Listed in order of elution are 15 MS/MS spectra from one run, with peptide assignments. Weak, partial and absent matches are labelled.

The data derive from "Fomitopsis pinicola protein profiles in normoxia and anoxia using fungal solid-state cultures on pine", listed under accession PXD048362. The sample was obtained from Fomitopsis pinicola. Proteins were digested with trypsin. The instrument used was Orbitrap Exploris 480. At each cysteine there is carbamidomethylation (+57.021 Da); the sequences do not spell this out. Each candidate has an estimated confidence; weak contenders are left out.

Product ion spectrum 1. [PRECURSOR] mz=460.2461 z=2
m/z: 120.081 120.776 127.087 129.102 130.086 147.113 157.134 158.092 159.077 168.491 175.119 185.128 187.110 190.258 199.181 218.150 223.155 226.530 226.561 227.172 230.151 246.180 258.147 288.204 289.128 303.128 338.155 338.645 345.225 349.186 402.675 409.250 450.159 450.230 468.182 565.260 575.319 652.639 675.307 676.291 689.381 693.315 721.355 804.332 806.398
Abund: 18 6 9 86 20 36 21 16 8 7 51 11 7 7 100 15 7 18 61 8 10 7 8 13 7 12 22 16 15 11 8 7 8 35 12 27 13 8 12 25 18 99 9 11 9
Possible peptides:
#1 LIQDTSSR: secure
Peak annotations:
175.119 y1
349.186 y3
450.230 y4
565.260 y5
693.315 y6
806.398 y7
227.172 b2
158.092 y1-NH3
675.307 y6-H2O
676.291 y6-NH3
338.155 y6-H2O++
338.645 y6-NH3++
199.181 a2

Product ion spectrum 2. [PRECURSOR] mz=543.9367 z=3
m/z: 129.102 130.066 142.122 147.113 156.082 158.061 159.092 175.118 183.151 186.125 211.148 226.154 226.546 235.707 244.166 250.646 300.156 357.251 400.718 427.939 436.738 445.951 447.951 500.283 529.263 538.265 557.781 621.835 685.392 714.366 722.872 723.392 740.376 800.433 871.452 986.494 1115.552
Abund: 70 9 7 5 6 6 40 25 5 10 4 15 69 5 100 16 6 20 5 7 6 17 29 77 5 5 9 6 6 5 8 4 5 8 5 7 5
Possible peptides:
#1 WSNKGADADGKPLDR: secure
Peak annotations:
175.118 y1
500.283 y4
250.646 y4++
685.392 y6
800.433 y7
400.718 y7++
871.452 y8
986.494 y9
529.263 y10++
557.781 y11++
621.835 y12++
538.265 p-NH3+++
159.092 imm. W

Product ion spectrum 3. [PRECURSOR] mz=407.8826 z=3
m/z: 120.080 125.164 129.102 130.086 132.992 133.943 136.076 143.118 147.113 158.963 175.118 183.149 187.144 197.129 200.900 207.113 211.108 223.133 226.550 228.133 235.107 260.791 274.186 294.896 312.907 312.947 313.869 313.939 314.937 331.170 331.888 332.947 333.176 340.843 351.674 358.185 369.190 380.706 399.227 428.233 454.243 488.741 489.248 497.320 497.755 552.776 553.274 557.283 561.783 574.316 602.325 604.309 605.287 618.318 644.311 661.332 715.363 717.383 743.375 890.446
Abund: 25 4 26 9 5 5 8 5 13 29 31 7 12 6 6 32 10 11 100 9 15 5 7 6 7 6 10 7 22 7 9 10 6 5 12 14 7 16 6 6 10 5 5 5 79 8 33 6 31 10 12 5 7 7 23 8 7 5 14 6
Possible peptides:
#1 VQSFVSENRR: secure
Peak annotations:
175.118 y1
223.133 y3++
661.332 y5
331.170 y5++
380.706 y6++
454.243 y7++
497.755 y8++
561.783 y9++
228.133 b2
428.233 y3-NH3
557.283 y4-NH3
644.311 y5-NH3
743.375 y6-NH3
890.446 y7-NH3
489.248 y8-NH3++
552.776 y9-H2O++
553.274 y9-NH3++
211.108 b2-NH3
207.113 internal-SF-CO
235.107 internal-SF
120.080 imm. F

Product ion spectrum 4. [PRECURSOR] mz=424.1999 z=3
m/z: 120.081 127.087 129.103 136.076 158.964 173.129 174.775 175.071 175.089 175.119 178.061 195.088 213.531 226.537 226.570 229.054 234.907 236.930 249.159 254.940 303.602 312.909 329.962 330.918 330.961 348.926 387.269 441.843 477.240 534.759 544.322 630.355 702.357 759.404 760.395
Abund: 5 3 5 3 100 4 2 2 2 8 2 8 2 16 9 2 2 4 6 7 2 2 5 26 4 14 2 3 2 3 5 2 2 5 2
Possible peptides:
#1 MADGHEQDLVR: probable
Peak annotations:
175.119 y1
387.269 y3
630.355 y5
759.404 y6
477.240 y8++
534.759 y9++
175.089 a2

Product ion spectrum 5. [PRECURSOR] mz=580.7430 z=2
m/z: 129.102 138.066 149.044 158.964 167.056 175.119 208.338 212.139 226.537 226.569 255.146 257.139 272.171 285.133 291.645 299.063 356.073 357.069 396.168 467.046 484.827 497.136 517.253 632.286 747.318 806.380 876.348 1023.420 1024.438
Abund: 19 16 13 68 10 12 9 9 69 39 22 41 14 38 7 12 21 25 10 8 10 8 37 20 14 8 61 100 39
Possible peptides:
#1 HFEDDMNPR: secure
Peak annotations:
175.119 y1
272.171 y2
517.253 y4
632.286 y5
747.318 y6
876.348 y7
1023.420 y8
285.133 b2
255.146 y2-NH3
396.168 b3-H2O
257.139 a2

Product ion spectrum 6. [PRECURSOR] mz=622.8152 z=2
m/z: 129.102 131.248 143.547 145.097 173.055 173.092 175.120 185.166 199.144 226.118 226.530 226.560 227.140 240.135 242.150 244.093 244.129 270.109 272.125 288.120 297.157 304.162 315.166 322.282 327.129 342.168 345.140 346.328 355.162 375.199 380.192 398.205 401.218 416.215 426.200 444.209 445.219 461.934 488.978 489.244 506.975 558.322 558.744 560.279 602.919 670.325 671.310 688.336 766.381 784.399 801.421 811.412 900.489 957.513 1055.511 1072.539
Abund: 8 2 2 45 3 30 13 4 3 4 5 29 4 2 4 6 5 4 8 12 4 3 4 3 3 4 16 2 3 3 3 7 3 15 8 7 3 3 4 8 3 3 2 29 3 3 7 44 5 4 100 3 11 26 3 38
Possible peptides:
#1 TADGVLQANAER: secure
Peak annotations:
175.120 y1
304.162 y2
375.199 y3
489.244 y4
560.279 y5
688.336 y6
801.421 y7
401.218 y7++
900.489 y8
957.513 y9
1072.539 y10
173.092 b2
288.120 b3
345.140 b4
444.209 b5
670.325 y6-H2O
671.310 y6-NH3
784.399 y7-NH3
1055.511 y10-NH3
270.109 b3-H2O
327.129 b4-H2O
426.200 b5-H2O
145.097 a2
416.215 a5
173.055 internal-DG
242.150 internal-LQ
244.093 internal-ADG
272.125 internal-DGV

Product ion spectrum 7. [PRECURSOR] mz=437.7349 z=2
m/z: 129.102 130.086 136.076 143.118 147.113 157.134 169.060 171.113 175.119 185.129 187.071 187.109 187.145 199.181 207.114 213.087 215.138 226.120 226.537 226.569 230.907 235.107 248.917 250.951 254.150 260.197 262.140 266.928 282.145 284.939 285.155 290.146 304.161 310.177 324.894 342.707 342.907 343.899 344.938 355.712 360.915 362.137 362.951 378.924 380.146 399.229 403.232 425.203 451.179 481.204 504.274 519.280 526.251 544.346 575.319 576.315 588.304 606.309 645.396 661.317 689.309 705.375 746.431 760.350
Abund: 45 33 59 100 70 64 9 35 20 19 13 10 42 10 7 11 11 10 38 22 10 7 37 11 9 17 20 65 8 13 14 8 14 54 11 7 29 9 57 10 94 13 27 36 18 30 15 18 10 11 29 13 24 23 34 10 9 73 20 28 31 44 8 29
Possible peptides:
#1 EGLATIDR: probable
Peak annotations:
175.119 y1
290.146 y2
403.232 y3
504.274 y4
575.319 y5
187.071 b2
169.060 b2-H2O
282.145 b3-H2O

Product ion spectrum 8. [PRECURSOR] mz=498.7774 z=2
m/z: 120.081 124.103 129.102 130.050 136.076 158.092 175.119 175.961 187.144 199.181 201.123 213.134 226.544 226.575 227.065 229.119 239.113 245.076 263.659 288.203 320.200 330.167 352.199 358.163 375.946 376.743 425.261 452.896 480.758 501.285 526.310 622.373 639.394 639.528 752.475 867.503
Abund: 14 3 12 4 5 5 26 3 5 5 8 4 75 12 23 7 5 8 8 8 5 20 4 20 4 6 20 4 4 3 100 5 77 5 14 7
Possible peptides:
#1 [Acetyl]-SSLPGPQLR: probable
Peak annotations:
175.119 y1
288.203 y2
867.503 y8
130.050 b1
330.167 b3
158.092 y1-NH3

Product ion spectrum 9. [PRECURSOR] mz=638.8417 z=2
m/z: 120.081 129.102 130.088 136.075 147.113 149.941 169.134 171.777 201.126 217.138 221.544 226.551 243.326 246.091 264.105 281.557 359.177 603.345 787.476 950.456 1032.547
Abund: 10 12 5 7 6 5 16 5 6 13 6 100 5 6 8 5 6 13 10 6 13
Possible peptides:
#1 LMNMALGVNSVK: probable
Peak annotations:
147.113 y1
603.345 y6
787.476 y8
1032.547 y10
359.177 b3
129.102 y1-H2O
130.088 y1-NH3
217.138 a2

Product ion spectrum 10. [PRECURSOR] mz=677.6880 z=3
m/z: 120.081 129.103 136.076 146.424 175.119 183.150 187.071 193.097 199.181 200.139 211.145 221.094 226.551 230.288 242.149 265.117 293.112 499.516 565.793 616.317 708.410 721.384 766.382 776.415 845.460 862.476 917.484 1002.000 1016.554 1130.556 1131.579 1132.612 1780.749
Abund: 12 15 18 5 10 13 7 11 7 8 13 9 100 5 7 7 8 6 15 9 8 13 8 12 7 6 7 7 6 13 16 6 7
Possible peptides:
#1 GYAGLQPLTPGMHGYSLLR: probable
Peak annotations:
175.119 y1
708.410 y6
845.460 y7
565.793 y10++
616.317 y11++
721.384 y13++
221.094 b2
776.415 y14-H2O++
193.097 a2
242.149 internal-AGL
136.076 imm. Y

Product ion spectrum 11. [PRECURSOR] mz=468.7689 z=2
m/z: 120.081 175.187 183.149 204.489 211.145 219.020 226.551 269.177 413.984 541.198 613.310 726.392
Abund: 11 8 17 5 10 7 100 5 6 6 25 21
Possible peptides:
#1 LPLGSFFR: probable
Peak annotations:
613.310 y5
726.392 y6
211.145 b2
183.149 a2
120.081 imm. F

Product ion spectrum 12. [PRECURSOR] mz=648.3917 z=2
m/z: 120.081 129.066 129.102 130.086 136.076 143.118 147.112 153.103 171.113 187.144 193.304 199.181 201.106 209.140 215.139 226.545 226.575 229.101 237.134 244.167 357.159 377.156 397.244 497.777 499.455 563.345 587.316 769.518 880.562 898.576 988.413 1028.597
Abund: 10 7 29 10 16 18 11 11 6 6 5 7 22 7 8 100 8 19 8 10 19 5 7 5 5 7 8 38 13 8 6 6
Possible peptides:
#1 GLPMQPTVVLLK: probable
Peak annotations:
147.112 y1
769.518 y7
1028.597 y9
563.345 y10++
171.113 b2
129.102 y1-H2O
130.086 y1-NH3
880.562 y8-NH3
153.103 b2-H2O
143.118 a2
357.159 internal-PMQ
397.244 internal-PTVV

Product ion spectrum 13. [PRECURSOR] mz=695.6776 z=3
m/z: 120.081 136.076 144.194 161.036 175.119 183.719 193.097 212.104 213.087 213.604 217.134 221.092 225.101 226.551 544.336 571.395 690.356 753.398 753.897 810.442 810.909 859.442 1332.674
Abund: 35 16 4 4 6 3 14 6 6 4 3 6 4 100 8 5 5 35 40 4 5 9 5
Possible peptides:
#1 GYFPDPNFEIFVDGGVRR: probable
Peak annotations:
175.119 y1
544.336 y5
753.398 y13++
810.909 y14++
859.442 y15++
221.092 b2
193.097 a2
212.104 internal-PN
213.087 internal-PD
120.081 imm. F
136.076 imm. Y
753.897 y13++ 13C

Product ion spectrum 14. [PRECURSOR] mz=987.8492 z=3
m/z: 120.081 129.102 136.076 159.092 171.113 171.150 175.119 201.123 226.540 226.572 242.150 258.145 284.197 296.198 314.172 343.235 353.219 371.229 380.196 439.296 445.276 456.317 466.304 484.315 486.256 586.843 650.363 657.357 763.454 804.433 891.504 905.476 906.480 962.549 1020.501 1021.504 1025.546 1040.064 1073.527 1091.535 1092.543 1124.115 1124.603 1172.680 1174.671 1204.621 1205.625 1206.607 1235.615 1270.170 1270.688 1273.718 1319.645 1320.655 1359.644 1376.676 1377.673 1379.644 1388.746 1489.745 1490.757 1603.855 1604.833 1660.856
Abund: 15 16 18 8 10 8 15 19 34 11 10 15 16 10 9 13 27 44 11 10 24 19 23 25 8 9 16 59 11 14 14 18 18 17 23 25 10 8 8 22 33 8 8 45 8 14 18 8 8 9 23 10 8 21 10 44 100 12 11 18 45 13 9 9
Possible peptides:
#1 VVDTAIQAFGAEGVSQDTPLAQIYAQLR: probable
Peak annotations:
175.119 y1
650.363 y5
763.454 y6
891.504 y7
962.549 y8
1172.680 y10
586.843 y10++
1273.718 y11
1388.746 y12
1603.855 y14
314.172 b3
486.256 b5
171.150 a2
120.081 imm. F
136.076 imm. Y

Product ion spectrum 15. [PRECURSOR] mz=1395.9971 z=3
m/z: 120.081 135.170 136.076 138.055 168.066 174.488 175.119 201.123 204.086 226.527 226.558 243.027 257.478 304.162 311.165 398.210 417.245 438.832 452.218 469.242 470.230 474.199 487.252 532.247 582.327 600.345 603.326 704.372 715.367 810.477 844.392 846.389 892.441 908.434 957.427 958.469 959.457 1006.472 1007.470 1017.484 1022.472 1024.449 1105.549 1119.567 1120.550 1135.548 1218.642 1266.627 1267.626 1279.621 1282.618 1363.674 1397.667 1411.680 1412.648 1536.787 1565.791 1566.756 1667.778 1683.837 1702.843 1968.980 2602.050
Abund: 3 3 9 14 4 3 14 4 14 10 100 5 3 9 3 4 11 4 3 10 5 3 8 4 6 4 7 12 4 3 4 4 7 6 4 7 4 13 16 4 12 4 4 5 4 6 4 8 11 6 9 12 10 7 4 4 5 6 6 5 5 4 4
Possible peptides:
#1 SLNTAIGGSTDYVYLVVSDM[Oxidation]GSSGETGLEFINGMTWLER: favoured
#2 SLNTAIGGSTDYVYLVVSDMGSSGETGLEFINGM[Oxidation]TWLER: outside chance
Peak annotations for the first candidate:
175.119 y1
304.162 y2
417.245 y3
603.326 y4
704.372 y5
892.441 y7
1006.472 y8
1119.567 y9
1266.627 y10
1565.791 y13
201.123 b2
487.252 b5
600.345 b6
1017.484 b11
1279.621 b13
398.210 b4-H2O
469.242 b5-H2O
470.230 b5-NH3
582.327 b6-H2O
120.081 imm. F
136.076 imm. Y
1007.470 y8 13C
1267.626 y10 13C